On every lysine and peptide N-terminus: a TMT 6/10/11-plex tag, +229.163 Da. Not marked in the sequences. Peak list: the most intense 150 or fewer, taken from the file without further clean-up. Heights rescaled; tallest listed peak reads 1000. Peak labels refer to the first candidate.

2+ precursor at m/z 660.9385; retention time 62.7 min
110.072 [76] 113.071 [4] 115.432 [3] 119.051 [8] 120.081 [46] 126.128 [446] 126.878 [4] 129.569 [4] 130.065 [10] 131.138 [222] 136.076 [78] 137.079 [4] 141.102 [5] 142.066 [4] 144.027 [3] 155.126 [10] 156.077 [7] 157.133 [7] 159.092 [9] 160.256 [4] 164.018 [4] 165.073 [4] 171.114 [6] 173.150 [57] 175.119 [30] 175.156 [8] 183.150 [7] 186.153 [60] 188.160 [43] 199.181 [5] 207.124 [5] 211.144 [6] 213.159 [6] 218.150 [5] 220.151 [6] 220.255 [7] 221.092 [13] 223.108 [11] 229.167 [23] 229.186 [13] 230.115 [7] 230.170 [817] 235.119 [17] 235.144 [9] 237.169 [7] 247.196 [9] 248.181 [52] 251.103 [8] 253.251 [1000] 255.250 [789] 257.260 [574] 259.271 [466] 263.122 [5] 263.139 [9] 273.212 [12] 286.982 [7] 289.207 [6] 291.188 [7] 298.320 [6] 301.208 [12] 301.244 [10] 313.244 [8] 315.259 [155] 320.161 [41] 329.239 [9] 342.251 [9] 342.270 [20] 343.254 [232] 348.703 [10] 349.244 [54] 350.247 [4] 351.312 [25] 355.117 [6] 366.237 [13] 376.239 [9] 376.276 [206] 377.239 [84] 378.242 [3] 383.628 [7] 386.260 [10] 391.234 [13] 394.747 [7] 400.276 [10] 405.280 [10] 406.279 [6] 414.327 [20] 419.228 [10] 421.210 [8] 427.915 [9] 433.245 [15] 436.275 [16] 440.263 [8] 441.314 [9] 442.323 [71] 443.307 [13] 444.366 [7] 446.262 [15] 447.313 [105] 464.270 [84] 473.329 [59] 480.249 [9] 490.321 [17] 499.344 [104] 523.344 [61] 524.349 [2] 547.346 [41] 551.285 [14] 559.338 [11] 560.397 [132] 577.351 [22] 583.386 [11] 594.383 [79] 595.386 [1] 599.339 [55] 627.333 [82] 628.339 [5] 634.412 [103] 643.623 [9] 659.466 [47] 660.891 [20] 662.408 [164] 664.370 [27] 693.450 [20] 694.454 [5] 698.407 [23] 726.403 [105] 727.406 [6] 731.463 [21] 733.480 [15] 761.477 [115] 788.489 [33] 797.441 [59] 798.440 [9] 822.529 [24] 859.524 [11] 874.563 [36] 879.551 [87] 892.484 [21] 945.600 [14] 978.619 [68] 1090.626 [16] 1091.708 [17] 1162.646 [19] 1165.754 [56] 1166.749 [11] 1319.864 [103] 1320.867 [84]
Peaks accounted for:
tag reporter 126.128
tag reporter 131.138
imm. Y 136.076
imm. Y M+1 137.079
intact tag 230.170
a1 315.259
int VGY 320.161
b1 343.254
y1 376.276
a2 414.327
int VGYV 419.228
int GYVL 433.245
b2 442.323
y2 447.313
b3 499.344
y3 560.397
a5 733.480
b5 761.477
y5 822.529
b6 874.563
y6 879.551
b7 945.600
y7 978.619
prec 1320.867
Likeliest peptide: IVGYVLAK [0.98]
Modifications: only the fixed ones; Theoretical neutral mass: 1319.8583 Da; Mass error: +3.2 ppm; Share of listed intensity explained: 37%; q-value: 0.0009; Organism: Pisum sativum; Observed mass: 1319.862 Da
Probably mixed in: FSYVAFK (2+, m/z 660.39): b2 464.270, y2 523.344, y3 594.383, b3 627.333, y4 693.450, b4 726.403, b5 797.441

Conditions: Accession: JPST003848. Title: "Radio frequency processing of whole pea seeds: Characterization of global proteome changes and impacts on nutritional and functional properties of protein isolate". Sample organism: Lathyrus oleraceus subsp. oleraceus. Yellow pea seeds were treated with radio frequency processing and the protein isolate was analysed by TMT-labelled global proteomics. Runs are fractions of two TMT plexes; the mixed conditions are labelled within each run. Experimental condition: material: seed protein isolate. The digest was prepared with trypsin. Instrument | Q Exactive.